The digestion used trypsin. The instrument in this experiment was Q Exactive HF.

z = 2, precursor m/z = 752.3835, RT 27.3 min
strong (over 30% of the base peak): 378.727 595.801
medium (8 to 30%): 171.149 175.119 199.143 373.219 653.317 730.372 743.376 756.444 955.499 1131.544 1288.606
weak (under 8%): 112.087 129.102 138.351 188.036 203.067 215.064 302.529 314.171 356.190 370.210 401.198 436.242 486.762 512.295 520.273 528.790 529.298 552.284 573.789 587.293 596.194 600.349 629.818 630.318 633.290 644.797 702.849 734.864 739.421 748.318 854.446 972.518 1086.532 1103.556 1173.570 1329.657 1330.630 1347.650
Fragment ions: 175.119 = y1; 373.219 = y3; 756.444 = y6; 378.727 = y6^2+; 436.242 = y7^2+; 972.518 = y8; 486.762 = y8^2+; 1103.556 = y9; 552.284 = y9^2+; 595.801 = y10^2+; 653.317 = y11^2+; 702.849 = y12^2+; 199.143 = b2; 314.171 = b3; 401.198 = b4; 633.290 = b6; 748.318 = b7; 1131.544 = b10; 1329.657 = b12; 356.190 = y3-17; 512.295 = y4-17; 739.421 = y6-17; 370.210 = y6-17^2+; 854.446 = y7-17; 955.499 = y8-17; 1086.532 = y9-17; 1173.570 = y10-17; 587.293 = y10-17^2+; 1288.606 = y11-17; 644.797 = y11-17^2+; 171.149 = a2; 743.376 = precursor-18^2+; 203.067 = DS internal; 112.087 = immonium R-17
Best hit: VVDSMTDNLRPTR (0.99)
Calculated mass: 1502.7511 Da
Cleavages seen: 9 of 12
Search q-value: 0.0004
Precursor neutral mass: 1502.752 Da
Residues whose order the peaks leave open: N8-R10, P11-T12